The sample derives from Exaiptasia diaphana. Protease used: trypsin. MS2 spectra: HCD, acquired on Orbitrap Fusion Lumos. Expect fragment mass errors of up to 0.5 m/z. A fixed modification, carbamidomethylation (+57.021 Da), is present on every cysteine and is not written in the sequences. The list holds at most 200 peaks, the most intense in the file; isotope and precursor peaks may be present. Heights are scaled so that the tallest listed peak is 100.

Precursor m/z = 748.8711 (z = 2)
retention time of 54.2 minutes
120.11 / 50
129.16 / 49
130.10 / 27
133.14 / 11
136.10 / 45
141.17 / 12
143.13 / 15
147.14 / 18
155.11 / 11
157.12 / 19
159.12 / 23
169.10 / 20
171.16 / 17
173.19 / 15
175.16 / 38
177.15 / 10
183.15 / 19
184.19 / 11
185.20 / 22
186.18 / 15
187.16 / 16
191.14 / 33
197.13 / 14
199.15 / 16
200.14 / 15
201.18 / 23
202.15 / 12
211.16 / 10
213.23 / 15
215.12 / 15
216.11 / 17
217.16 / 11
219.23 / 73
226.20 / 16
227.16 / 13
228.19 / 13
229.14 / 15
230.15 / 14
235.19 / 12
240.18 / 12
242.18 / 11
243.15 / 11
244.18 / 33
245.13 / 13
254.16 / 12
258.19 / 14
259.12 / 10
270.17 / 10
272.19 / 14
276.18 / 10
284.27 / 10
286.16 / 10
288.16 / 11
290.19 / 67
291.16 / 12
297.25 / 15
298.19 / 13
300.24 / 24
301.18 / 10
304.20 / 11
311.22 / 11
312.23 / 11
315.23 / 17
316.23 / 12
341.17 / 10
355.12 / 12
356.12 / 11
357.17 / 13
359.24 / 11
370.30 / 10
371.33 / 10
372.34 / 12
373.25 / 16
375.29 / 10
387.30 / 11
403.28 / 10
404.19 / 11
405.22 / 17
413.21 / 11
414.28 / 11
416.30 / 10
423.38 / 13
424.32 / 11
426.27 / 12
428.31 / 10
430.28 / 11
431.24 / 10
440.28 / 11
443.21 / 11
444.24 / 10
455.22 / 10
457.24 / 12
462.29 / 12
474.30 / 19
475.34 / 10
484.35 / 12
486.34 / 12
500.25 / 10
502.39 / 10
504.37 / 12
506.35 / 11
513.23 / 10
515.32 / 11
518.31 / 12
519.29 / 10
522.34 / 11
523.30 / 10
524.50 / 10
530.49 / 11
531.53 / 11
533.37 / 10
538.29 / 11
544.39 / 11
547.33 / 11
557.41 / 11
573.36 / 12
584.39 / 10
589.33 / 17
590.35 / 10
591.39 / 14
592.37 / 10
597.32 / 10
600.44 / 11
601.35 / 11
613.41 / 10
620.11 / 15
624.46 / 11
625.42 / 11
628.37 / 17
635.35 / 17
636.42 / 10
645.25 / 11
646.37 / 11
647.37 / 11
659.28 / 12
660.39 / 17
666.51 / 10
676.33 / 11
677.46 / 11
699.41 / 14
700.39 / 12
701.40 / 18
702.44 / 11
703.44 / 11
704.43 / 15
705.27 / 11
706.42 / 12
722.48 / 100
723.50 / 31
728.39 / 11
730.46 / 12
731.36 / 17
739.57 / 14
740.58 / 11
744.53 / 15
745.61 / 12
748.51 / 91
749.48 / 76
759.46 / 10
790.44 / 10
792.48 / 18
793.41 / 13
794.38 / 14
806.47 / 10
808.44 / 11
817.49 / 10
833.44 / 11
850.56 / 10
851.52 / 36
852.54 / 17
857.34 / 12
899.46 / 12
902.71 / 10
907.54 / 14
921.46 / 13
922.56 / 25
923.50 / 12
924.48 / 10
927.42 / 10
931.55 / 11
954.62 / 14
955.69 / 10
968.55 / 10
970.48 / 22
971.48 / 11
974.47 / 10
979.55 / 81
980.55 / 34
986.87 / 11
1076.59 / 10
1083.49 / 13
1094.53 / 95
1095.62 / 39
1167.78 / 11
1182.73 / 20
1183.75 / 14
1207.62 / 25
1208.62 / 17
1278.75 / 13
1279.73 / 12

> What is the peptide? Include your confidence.
AFALDGAEPSSYLR
Probability correct: 0.99

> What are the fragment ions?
[(175.16, "y1"), (538.29, "y4"), (625.42, "y5"), (722.48, "y6"), (851.52, "y7"), (922.56, "y8"), (979.55, "y9"), (1094.53, "y10"), (1207.62, "y11"), (1278.75, "y12"), (219.23, "b2"), (290.19, "b3"), (403.28, "b4"), (518.31, "b5"), (646.37, "b7"), (201.18, "b2-H2O"), (272.19, "b3-H2O"), (628.37, "b7-H2O"), (191.14, "a2"), (375.29, "a4"), (547.33, "a6"), (120.11, "immonium F"), (136.10, "immonium Y"), (723.50, "y6 M+1"), (852.54, "y7 M+1"), (923.50, "y8 M+1"), (980.55, "y9 M+1"), (1095.62, "y10 M+1"), (1208.62, "y11 M+1"), (1279.73, "y12 M+1")]

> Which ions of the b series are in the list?
b2, b3, b4, b5 and b7.